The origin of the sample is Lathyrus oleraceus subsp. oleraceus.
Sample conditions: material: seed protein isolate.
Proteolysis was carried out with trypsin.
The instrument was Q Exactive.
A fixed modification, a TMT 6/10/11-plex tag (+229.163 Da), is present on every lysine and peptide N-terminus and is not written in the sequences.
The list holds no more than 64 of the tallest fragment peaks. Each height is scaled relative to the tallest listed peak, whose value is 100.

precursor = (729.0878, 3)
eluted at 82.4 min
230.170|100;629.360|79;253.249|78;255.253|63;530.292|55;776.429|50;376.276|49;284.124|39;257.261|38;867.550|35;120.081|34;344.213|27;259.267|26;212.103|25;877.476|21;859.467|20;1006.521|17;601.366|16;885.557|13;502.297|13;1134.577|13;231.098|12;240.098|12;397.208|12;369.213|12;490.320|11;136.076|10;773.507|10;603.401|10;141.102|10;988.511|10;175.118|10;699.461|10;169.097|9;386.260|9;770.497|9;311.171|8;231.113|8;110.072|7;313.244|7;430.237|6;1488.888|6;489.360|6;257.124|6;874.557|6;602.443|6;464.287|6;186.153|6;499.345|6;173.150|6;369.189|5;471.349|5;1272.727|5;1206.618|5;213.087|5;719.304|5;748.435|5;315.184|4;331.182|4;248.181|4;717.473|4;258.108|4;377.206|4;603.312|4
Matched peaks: -
Sequence: none found